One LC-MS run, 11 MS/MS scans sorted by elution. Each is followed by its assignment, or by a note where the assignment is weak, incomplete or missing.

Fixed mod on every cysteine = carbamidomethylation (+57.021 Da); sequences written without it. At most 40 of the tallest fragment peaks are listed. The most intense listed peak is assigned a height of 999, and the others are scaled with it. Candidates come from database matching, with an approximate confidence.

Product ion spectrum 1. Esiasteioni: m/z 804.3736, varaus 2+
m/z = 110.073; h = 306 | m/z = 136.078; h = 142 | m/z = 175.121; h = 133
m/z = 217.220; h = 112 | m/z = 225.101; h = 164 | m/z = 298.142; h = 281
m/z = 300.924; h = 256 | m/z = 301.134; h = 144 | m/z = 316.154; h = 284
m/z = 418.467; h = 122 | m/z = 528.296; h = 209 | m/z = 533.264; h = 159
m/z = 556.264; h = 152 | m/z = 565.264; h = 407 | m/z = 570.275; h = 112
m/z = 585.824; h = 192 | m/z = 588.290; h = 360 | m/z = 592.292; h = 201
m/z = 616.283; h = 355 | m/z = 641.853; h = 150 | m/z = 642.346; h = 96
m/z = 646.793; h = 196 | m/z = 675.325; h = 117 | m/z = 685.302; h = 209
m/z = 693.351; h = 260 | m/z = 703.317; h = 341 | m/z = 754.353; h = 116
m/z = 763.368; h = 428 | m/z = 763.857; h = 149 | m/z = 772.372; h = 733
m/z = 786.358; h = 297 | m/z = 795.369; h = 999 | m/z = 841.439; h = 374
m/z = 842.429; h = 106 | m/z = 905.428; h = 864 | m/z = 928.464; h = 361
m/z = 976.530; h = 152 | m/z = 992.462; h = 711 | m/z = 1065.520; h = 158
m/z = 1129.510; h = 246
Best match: ESVYHSPTDM[+15.9949]GVNR [very likely, 90%]
Modifications: oxidation on M10; Formula: C66H102N20O25S
Fragment assignments: 110.07 -> imm(H), 136.08 -> imm(Y), 175.12 -> y(1), 225.10 -> int HS, 298.14 -> b(3)-H2O, 301.13 -> int YH, 316.15 -> b(3), 528.30 -> y(5)-CH4SO, 533.26 -> y(10)-CH4SO²⁺, 556.26 -> y(10)-H2O²⁺, 565.26 -> y(10)²⁺, 592.29 -> y(5), 616.28 -> b(5), 646.79 -> y(11)²⁺, 685.30 -> b(6)-H2O, 703.32 -> b(6), 772.37 -> precursor-CH4SO²⁺, 795.37 -> precursor-H2O²⁺, 905.43 -> y(8), 928.46 -> y(9)-CH4SO, 992.46 -> y(9), 1065.52 -> y(10)-CH4SO, 1129.51 -> y(10)

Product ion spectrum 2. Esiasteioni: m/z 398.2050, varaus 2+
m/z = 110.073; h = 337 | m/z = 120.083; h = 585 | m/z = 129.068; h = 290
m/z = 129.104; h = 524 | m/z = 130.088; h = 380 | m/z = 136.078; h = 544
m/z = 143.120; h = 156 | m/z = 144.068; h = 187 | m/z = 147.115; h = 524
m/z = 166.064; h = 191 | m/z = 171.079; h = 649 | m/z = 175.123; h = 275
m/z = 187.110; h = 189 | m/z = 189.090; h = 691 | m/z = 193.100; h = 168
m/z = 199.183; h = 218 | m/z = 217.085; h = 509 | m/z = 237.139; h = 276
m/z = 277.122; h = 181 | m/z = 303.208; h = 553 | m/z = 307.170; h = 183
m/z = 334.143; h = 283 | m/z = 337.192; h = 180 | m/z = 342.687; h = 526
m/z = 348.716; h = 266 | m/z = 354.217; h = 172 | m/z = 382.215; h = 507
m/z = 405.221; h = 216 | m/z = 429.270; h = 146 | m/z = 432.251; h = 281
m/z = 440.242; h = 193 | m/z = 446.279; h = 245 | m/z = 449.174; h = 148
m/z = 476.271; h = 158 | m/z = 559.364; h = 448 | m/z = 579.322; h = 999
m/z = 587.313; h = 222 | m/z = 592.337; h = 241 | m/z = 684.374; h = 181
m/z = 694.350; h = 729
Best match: TDFEGVK [near certain, 99%]
Modifications: none; Formula: C35H54N8O13
Fragment assignments: 120.08 -> imm(F), 129.10 -> y(1)-H2O, 130.09 -> y(1)-NH3, 147.12 -> y(1), 189.09 -> a(2), 217.09 -> b(2), 303.21 -> y(3), 334.14 -> int FEG, 432.25 -> y(4), 449.17 -> int DFEG, 579.32 -> y(5), 694.35 -> y(6)

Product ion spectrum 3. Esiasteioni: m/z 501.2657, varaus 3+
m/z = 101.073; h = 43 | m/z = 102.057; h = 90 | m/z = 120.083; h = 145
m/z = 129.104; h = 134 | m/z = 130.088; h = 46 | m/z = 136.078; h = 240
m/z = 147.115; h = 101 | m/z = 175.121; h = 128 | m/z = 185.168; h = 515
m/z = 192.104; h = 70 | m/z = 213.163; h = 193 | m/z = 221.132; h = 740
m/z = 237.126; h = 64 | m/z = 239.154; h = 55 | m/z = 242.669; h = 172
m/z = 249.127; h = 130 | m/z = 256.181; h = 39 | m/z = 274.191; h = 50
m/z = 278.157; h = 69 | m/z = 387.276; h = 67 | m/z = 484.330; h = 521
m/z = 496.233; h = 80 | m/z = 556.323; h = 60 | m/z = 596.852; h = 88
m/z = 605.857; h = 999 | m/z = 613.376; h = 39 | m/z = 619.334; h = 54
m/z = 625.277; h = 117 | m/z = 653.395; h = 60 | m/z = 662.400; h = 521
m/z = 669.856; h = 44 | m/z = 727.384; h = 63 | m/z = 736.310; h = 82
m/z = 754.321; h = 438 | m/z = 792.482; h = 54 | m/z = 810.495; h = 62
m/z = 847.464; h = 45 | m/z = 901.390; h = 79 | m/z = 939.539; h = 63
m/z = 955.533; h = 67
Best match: YTFDKDSGTLQVK [very likely, 90%]
Modifications: none; Formula: C67H104N16O23
Fragment assignments: 120.08 -> imm(F), 130.09 -> y(1)-NH3, 136.08 -> imm(Y), 147.12 -> y(1), 237.13 -> a(2), 619.33 -> y(11)²⁺, 669.86 -> y(12)²⁺, 847.46 -> y(8)

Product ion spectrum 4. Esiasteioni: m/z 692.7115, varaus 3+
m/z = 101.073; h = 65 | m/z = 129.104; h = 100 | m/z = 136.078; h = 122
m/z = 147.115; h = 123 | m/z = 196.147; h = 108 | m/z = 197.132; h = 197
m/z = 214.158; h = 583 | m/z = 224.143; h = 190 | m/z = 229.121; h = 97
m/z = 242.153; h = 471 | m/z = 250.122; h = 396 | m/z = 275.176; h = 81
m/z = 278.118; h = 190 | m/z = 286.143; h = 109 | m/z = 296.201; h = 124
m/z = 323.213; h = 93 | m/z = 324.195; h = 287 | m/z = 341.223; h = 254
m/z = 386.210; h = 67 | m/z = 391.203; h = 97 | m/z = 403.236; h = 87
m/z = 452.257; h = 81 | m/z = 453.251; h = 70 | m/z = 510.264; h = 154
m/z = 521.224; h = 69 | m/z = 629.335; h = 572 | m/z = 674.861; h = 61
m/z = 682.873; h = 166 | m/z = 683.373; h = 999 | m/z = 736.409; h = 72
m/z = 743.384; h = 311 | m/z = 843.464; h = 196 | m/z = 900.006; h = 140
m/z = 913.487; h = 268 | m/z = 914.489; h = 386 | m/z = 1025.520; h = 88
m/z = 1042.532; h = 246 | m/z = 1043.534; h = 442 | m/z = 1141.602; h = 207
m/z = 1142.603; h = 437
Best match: NYITVTPHQHEPITLANK [toss-up, 60%]; alternatively none of these [toss-up, 40%]
Fragment assignments: 101.07 -> imm(Q), 129.10 -> y(1)-H2O, 136.08 -> imm(Y), 147.12 -> y(1), 250.12 -> a(2), 278.12 -> b(2), 391.20 -> b(3), 843.46 -> y(15)²⁺, 900.01 -> y(16)²⁺
Another precursor seems to contribute: QLVEGLNPEQQK, 2+, precursor 691.88. Ions: 242.15 -> b(2), 275.18 -> y(2), 341.22 -> b(3), 403.24 -> y(3), 629.34 -> y(5), 743.38 -> y(6), 913.49 -> y(8), 1042.53 -> y(9), 1141.60 -> y(10)

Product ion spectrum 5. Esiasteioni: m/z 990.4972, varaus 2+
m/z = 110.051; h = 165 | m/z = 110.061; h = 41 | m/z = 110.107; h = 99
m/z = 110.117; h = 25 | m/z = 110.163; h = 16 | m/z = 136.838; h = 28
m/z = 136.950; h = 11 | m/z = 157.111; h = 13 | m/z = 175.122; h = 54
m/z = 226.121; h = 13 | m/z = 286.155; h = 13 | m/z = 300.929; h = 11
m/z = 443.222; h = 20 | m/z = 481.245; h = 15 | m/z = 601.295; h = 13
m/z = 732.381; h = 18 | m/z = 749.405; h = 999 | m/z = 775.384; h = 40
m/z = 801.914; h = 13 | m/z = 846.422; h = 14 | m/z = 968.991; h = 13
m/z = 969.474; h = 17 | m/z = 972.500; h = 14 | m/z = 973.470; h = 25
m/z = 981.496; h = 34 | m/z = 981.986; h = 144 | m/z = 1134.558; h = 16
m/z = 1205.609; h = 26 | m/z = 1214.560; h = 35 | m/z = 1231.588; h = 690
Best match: REFNVEANVGDPQVSYR [very likely, 90%]
Modifications: none; Formula: C85H130N26O29
Fragment assignments: 157.11 -> y(1)-H2O, 175.12 -> y(1), 226.12 -> int PQ, 286.16 -> b(2), 732.38 -> y(6)-NH3, 749.41 -> y(6), 775.38 -> b(6), 846.42 -> b(7), 981.50 -> precursor-H2O²⁺, 981.99 -> precursor-NH3²⁺, 1205.61 -> y(11), 1214.56 -> b(11)-NH3, 1231.59 -> b(11)

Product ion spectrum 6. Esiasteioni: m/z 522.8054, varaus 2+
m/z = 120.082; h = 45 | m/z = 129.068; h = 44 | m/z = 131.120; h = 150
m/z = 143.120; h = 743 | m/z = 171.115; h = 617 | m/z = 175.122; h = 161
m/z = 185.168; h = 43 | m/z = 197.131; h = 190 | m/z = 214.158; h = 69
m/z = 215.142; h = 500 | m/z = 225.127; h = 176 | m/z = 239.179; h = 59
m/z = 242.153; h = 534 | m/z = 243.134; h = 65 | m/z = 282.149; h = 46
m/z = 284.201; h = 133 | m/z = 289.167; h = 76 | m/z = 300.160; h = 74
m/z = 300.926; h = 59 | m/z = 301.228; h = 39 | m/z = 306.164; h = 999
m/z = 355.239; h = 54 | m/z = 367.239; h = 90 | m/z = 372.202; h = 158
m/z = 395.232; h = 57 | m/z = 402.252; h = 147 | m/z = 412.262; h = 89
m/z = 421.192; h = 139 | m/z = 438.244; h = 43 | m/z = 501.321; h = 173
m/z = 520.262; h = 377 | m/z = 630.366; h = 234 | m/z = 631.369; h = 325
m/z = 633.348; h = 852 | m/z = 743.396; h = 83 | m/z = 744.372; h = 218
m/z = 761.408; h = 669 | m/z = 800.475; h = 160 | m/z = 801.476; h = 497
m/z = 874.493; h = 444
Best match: AVIQIVDMR [near certain, 99%]
Modifications: none; Formula: C45H81N13O13S
Fragment assignments: 143.12 -> a(2), 171.12 -> b(2), 175.12 -> y(1), 214.16 -> int IQ-CO, 242.15 -> int IQ, 284.20 -> b(3), 306.16 -> y(2), 355.24 -> int IQI, 372.20 -> y(6)-H2O²⁺, 395.23 -> b(4)-NH3, 412.26 -> b(4), 421.19 -> y(3), 520.26 -> y(4), 633.35 -> y(5), 743.40 -> y(6)-H2O, 761.41 -> y(6), 874.49 -> y(7)
Another precursor seems to contribute: EIGLEVLNR, 2+, precursor 521.81. Ions: 289.17 -> y(2), 300.16 -> b(3), 402.25 -> y(3), 501.32 -> y(4), 630.37 -> y(5), 800.48 -> y(7)

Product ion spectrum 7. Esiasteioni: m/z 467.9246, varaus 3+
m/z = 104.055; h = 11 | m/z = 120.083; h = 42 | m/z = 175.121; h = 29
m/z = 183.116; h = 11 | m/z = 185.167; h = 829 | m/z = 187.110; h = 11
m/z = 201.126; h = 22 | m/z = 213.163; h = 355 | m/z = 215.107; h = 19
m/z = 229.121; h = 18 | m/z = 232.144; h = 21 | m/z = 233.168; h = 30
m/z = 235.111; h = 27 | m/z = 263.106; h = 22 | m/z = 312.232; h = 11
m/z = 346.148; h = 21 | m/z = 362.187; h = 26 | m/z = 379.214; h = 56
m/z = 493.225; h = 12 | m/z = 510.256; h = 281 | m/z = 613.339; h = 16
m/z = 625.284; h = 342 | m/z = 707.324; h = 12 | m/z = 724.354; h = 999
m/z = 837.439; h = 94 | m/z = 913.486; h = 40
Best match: IDFISNVSHELK [very likely, 90%]
Modifications: none; Formula: C63H100N16O20
Fragment assignments: 120.08 -> imm(F), 201.13 -> a(2), 229.12 -> b(2), 613.34 -> y(5), 913.49 -> y(8)

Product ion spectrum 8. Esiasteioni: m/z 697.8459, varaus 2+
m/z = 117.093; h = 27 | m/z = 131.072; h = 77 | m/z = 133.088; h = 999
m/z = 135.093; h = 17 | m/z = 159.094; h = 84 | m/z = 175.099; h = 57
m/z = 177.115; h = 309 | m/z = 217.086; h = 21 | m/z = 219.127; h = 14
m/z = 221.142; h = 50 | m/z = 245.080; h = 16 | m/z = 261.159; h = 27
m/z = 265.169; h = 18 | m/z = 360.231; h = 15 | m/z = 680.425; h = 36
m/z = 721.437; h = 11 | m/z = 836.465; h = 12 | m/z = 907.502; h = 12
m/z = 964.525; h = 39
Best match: DEWGADTFLVGGK [very likely, 90%]
Modifications: none; Formula: C63H91N15O21
Fragment assignments: 159.09 -> imm(W), 217.09 -> a(2), 245.08 -> b(2), 261.16 -> y(3), 360.23 -> y(4), 721.44 -> y(7), 836.47 -> y(8), 907.50 -> y(9), 964.53 -> y(10)

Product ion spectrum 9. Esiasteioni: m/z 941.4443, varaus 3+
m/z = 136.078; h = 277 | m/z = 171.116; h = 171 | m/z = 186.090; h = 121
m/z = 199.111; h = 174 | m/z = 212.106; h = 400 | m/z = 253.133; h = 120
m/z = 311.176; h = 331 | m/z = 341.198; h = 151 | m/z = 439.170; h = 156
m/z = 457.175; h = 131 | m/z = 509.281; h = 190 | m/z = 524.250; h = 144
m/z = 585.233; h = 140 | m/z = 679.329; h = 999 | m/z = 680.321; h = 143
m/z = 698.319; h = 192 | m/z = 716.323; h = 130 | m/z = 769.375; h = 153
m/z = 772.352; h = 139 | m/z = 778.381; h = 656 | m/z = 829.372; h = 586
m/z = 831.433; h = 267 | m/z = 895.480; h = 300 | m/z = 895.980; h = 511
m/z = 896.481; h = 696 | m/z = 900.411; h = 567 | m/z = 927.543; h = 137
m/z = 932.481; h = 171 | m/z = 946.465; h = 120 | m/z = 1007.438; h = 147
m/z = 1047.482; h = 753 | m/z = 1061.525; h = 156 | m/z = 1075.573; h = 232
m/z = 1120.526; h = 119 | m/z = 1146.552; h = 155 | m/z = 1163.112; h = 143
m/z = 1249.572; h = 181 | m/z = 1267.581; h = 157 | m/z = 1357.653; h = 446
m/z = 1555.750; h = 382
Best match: GGTDGSQLSYMGLPTPNVFAGGENMHGK [very likely, 90%]
Modifications: none; Formula: C120H184N34O41S2
Fragment assignments: 136.08 -> imm(Y), 171.12 -> int GL, 186.09 -> int AGG, 199.11 -> int PT, 212.11 -> int PN, 311.18 -> int PNV, 341.20 -> y(3), 439.17 -> int SYMG, 457.18 -> b(6)-H2O, 509.28 -> int PTPNV, 524.25 -> y(10)²⁺, 585.23 -> b(7)-H2O, 679.33 -> y(13)²⁺, 698.32 -> b(8)-H2O, 769.38 -> y(15)-H2O²⁺, 772.35 -> y(7), 778.38 -> y(15)²⁺, 829.37 -> y(8), 900.41 -> y(9), 1047.48 -> y(10), 1146.55 -> y(11), 1249.57 -> b(13)-H2O, 1267.58 -> b(13), 1357.65 -> y(13), 1555.75 -> y(15)

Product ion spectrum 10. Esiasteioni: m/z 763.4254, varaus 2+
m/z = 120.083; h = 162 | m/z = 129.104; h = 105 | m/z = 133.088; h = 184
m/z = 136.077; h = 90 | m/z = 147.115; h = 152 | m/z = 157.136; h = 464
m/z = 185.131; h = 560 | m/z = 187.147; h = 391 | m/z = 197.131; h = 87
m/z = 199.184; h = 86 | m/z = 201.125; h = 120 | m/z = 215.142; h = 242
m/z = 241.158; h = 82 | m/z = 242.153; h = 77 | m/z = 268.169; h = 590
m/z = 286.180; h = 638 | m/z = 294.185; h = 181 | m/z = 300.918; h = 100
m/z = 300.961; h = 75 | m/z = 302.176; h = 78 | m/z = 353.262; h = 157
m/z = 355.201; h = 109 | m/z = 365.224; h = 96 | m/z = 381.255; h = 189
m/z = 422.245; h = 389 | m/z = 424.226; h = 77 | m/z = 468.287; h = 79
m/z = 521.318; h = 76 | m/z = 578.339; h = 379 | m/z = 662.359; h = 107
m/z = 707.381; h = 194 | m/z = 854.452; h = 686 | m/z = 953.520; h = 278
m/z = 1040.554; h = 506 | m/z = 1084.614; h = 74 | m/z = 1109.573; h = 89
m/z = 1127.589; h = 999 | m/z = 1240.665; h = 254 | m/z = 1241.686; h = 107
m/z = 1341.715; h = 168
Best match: ALTLSSVFEGVGAFK [near certain, 99%]
Modifications: none; Formula: C71H112N16O21
Fragment assignments: 120.08 -> imm(F), 129.10 -> y(1)-H2O, 147.12 -> y(1), 157.14 -> a(2), 185.13 -> b(2), 187.15 -> int LT-CO, 197.13 -> int LT-H2O, 201.13 -> int LS, 215.14 -> int LT, 268.17 -> b(3)-H2O, 286.18 -> b(3), 294.19 -> y(2), 302.18 -> int TLS, 365.22 -> y(3), 381.26 -> b(4)-H2O, 422.25 -> y(4), 468.29 -> b(5)-H2O, 521.32 -> y(5), 578.34 -> y(6), 662.36 -> y(13)-H2O²⁺, 707.38 -> y(7), 854.45 -> y(8), 953.52 -> y(9), 1040.55 -> y(10), 1109.57 -> y(11)-H2O, 1127.59 -> y(11), 1240.67 -> y(12), 1341.72 -> y(13)

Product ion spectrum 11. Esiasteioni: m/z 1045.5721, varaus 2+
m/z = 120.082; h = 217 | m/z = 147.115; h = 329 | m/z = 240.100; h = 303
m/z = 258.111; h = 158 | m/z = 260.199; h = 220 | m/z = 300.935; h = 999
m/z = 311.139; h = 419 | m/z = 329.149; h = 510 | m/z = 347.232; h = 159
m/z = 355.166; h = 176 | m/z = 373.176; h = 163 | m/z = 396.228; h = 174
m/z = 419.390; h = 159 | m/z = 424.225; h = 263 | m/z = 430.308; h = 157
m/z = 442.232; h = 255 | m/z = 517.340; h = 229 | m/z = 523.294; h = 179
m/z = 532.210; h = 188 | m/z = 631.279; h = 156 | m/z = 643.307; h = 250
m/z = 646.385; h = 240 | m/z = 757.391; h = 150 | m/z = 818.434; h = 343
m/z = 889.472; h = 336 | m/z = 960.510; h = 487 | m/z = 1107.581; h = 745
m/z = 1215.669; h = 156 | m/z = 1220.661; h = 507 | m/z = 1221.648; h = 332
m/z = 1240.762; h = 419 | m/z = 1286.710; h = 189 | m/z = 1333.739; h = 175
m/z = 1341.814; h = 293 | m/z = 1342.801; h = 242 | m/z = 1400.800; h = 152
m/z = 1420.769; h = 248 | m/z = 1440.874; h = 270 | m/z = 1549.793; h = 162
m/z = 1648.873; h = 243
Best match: EQAIVESLLFAAGDEGLSLK [near certain, 99%]
Modifications: none; Formula: C93H152N22O32
Fragment assignments: 120.08 -> imm(F), 147.12 -> y(1), 240.10 -> b(2)-H2O, 258.11 -> b(2), 260.20 -> y(2), 311.14 -> b(3)-H2O, 329.15 -> b(3), 347.23 -> y(3), 424.23 -> b(4)-H2O, 442.23 -> b(4), 517.34 -> y(5), 523.29 -> b(5)-H2O, 646.39 -> y(6), 757.39 -> b(7), 818.43 -> y(8), 889.47 -> y(9), 960.51 -> y(10), 1107.58 -> y(11), 1220.66 -> y(12), 1333.74 -> y(13), 1420.77 -> y(14), 1648.87 -> y(16)

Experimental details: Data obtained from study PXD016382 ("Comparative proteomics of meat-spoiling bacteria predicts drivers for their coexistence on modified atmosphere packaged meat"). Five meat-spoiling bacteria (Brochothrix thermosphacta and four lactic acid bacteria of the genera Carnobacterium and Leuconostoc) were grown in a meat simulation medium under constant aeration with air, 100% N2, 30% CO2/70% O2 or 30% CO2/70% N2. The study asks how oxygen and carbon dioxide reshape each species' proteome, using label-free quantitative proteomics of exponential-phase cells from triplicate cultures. Sample details: material: bacterial cells; medium: meat simulation medium; time: exponential growth phase. The digest was prepared with trypsin. The mass spectrometer used was Q Exactive HF-X, with HCD as the fragmentation method.